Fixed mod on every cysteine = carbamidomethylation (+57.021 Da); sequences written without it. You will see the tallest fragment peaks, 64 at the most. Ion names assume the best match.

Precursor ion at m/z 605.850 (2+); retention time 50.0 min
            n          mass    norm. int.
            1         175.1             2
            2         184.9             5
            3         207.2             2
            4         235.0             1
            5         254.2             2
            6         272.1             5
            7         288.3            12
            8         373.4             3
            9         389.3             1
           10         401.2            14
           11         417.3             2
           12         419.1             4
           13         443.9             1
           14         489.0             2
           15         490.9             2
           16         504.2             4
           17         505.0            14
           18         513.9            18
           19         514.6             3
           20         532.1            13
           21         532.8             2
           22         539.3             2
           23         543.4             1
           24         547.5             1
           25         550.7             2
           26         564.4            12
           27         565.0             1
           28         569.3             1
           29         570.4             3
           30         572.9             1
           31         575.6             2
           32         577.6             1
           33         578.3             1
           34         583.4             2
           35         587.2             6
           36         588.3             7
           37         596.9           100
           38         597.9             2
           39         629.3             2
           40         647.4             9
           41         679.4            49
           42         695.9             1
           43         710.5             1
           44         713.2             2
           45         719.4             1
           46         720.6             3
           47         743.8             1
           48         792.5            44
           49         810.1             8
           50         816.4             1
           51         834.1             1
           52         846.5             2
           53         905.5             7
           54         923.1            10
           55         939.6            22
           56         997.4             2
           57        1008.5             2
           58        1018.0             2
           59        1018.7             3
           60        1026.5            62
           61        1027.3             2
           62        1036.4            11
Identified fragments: 175.1 is y1 | 288.3 is y2 | 564.4 is y4 | 679.4 is y5 | 792.5 is y6 | 939.6 is y7 | 1026.5 is y8 | 513.9 is y8++ | 570.4 is y9++ | 184.9 is b2 | 272.1 is b3 | 419.1 is b4 | 532.1 is b5 | 647.4 is b6 | 810.1 is b7 | 923.1 is b8 | 1036.4 is b9 | 505.0 is y8-H2O++ | 905.5 is b8-H2O | 1018.7 is b9-H2O | 504.2 is a5 | 401.2 is y3 or b4-H2O | 596.9 is precursor-H2O++ | 1027.3 is y8 M+1
Matches:
* ALSFIDYIIR: 99%
Modified residues: none | Elemental formula: C58H91N13O15 | Share of listed intensity explained: 86% | Backbone bonds with an ion: 9 of 9 | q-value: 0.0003 | Order not shown by the fragments: none

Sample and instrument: Species listed for the study: Acetobacterium wieringae and Anaerotignum neopropionicum DSM 3847. The protein sample was treated with trypsin for digestion. Peptides were fragmented with CID and the spectra were recorded on LTQ Orbitrap. The fragment scans are low resolution (about ±0.5 m/z).